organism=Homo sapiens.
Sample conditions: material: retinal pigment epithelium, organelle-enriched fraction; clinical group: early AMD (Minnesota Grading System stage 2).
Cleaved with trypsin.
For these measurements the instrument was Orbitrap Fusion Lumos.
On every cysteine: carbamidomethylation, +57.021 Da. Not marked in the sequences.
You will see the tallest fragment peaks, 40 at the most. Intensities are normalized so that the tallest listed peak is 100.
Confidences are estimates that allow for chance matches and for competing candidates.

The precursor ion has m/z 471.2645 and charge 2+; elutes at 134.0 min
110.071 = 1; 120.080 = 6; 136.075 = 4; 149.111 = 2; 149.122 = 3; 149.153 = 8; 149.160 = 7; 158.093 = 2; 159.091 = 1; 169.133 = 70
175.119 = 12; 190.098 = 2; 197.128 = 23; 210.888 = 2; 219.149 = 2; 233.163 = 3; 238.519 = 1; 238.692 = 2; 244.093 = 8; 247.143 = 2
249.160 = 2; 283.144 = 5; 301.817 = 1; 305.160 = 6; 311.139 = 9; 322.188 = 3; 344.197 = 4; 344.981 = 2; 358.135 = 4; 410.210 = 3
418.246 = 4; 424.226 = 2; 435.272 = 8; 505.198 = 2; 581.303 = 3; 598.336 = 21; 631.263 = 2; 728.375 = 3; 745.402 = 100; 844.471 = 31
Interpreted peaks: 120.080 -> imm F, 136.075 -> imm Y, 158.093 -> y1-NH3, 169.133 -> a2, 175.119 -> y1, 197.128 -> b2, 219.149 -> internal-VF-CO, 247.143 -> internal-VF, 283.144 -> internal-FY-CO, 305.160 -> y2-NH3, 311.139 -> internal-FY, 322.188 -> y2, 344.197 -> b3, 410.210 -> internal-VFY, 418.246 -> y3-NH3, 424.226 -> internal-FYL, 435.272 -> y3, 581.303 -> y4-NH3, 598.336 -> y4, 728.375 -> y5-NH3, 745.402 -> y5, 844.471 -> y6
Match: PVFYLFR (prob. 99%)
Calculated monoisotopic mass: 940.5171 Da | Error: -2.8 ppm | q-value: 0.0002 | Source protein: Endoplasmic reticulum resident protein 29 (ERP29, P30040) | Position in protein: 116-122 | Measured neutral mass: 940.514 Da | Peptide ends: one end was not made by the enzyme | Order not fixed by the main ion series: none